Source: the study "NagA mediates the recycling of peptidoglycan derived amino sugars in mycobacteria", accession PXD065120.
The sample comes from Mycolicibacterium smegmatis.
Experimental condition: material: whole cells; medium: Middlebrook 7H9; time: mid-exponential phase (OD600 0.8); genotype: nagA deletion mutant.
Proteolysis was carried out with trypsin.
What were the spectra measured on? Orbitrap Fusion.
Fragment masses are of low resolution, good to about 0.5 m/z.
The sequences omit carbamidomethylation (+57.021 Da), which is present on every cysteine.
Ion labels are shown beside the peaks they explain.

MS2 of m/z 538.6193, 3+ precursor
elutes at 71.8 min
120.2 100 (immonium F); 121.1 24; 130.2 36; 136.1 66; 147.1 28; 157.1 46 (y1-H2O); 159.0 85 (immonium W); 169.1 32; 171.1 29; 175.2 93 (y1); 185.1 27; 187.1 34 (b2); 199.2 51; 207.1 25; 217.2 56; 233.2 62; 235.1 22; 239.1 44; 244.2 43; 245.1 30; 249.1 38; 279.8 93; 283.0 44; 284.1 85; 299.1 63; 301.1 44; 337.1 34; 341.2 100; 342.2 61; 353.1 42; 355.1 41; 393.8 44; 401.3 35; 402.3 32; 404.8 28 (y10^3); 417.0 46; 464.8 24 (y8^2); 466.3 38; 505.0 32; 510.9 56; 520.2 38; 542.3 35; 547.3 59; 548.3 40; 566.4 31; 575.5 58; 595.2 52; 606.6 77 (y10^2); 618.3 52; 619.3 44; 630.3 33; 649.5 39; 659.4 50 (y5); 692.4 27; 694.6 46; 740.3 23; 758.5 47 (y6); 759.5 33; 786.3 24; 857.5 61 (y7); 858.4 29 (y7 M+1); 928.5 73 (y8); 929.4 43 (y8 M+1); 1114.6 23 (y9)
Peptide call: VSESPWAVVHFTVR (prob. 99%)
Modifications: none
Elemental formula: C75H112N20O20
Explained intensity: 28%
Bond coverage: 8 of 13
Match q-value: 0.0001
Protein: NAD-specific glutamate dehydrogenase (gdh, A0R1C2)
Neutral mass: 1612.836 Da